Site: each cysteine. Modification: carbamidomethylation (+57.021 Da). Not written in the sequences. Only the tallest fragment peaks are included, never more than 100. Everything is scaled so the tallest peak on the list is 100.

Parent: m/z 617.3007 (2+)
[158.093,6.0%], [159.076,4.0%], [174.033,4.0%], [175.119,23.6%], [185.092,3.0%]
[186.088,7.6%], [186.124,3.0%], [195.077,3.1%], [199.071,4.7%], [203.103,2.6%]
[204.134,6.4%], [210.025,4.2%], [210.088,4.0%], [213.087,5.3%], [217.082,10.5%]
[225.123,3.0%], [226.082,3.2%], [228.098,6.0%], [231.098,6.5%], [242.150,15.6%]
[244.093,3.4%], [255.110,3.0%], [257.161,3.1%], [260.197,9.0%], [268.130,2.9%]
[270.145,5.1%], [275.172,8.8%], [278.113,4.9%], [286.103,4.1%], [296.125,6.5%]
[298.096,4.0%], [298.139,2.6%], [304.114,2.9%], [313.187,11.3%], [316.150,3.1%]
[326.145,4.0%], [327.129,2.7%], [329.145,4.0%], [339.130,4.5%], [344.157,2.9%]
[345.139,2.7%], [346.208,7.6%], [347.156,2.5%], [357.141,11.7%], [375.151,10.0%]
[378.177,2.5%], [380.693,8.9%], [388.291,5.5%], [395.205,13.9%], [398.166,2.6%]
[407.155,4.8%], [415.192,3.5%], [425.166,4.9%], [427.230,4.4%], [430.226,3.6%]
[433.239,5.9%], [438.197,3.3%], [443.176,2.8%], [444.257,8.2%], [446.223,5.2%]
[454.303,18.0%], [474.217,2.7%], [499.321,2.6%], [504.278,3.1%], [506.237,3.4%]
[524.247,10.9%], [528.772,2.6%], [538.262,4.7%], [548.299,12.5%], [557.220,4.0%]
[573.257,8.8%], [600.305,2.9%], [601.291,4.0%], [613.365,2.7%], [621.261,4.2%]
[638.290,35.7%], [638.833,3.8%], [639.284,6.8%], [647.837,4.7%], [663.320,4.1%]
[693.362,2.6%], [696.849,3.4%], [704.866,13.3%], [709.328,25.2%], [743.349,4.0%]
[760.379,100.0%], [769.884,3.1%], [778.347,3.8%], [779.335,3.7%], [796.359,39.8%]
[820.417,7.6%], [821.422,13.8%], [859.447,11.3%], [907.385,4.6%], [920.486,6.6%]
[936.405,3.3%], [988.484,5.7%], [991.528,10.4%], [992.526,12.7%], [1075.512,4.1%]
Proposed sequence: ASSEVPDMNKR [99%]
Theoretical neutral mass: 1232.5819 Da; Protein: Cytochrome b6-f complex iron-sulfur subunit, chloroplastic (petC, P49728); Organism: Chlamydomonas reinhardtii; Observed mass: 1232.587 Da; Residues the ladder does not order: A1-S2, M8-K10
Marked peaks: 760.379 -> y6+, 175.119 -> y1+, 548.299 -> y4+, 357.141 -> b4-H2O+, 859.447 -> y7+, 375.151 -> b4+, 380.693 -> y6++, 573.257 -> y10-NH3++, 228.098 -> b3-H2O+, 158.093 -> y1-NH3+, 988.484 -> y8+, 446.223 -> a5+, 538.262 -> y9++, 286.103 -> SSE-H2O internal, 1075.512 -> y9+, 663.320 -> y5+, 159.076 -> b2+, 743.349 -> y6-NH3+, 430.226 -> y7++, 316.150 -> SEV internal, 304.114 -> SSE internal, 474.217 -> b5+, 298.139 -> SEV-H2O internal, 347.156 -> a4+

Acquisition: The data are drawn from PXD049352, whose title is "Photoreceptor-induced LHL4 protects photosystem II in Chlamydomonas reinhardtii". Derived from Chlamydomonas reinhardtii. Proteolysis was carried out with trypsin. These spectra were measured on Orbitrap Exploris 480.